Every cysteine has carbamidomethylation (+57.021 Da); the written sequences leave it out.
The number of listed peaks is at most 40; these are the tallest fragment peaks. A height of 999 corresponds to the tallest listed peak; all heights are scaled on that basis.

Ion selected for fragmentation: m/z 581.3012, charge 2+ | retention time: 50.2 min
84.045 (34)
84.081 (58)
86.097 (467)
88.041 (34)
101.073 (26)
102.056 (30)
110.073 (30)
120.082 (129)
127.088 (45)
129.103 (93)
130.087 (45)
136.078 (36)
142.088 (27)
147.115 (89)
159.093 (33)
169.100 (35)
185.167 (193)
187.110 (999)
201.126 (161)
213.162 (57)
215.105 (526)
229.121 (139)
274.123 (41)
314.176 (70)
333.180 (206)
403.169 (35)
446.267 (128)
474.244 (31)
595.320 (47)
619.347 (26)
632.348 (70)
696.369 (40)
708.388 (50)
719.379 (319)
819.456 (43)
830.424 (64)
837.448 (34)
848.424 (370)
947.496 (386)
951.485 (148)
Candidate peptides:
  DVVESWIGEK | almost certain
Cleavages seen: 7 of 9
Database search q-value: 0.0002
Organism: Homo sapiens
Specificity: one end was not made by the enzyme
Order not fixed by the main ion series: D1-V2, G8-E9
Identified fragments:
- imm. E-H2O, 84.045
- imm. K-NH3, 84.081
- imm. L/I, 86.097
- a1, 88.041
- imm. E, 102.056
- y1-H2O, 129.103
- y1-NH3, 130.087
- y1, 147.115
- imm. W, 159.093
- a2, 187.110
- internal-VE-CO, 201.126
- b2, 215.105
- internal-VE, 229.121
- internal-SW, 274.123
- b3, 314.176
- y3, 333.180
- internal-ESW, 403.169
- y4, 446.267
- y5, 632.348
- y6, 719.379
- y7, 848.424
- y8, 947.496

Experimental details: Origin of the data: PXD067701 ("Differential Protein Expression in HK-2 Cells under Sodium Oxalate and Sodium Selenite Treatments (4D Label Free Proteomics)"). In terms of species, the sample is from Homo sapiens. Sample conditions: strain: HK-2; material: cells. The proteins were cleaved with trypsin. The instrument in this experiment was Q Exactive; ions were fragmented by HCD.